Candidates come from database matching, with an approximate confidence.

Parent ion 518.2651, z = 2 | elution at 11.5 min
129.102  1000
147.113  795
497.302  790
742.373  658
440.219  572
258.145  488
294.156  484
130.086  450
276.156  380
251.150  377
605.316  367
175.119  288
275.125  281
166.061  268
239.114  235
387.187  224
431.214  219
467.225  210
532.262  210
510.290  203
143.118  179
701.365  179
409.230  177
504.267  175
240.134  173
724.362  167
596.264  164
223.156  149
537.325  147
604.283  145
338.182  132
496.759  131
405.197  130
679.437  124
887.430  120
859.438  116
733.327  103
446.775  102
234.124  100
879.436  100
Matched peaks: 147.113 y1 +K, 276.156 y2 +E, 405.197 y3 +E, 504.267 y4 +V, 605.316 y5 +T, 742.373 y6 +H, 879.436 y7 +H, 440.219 y7++, 294.156 b2 +[+43.0058]-IH, 431.214 b3 +H, 532.262 b4 +T, 130.086 y1-NH3, 258.145 y2-H2O, 387.187 y3-H2O, 724.362 y6-H2O, 129.102 a1, 239.114 int. HT, 275.125 int. HH, 338.182 int. HTV, 467.225 int. HTVE
Candidate: [+43.0058]-IHHTVEEK (99%)
Calculated mass: 1034.5145 Da; Mass error: +1.1 ppm; Explained intensity: 64%; Cleavages seen: 7 of 7; Species: Homo sapiens

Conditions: Origin (species): Homo sapiens. Digestion was done with trypsin. Ion dissociation was performed by HCD.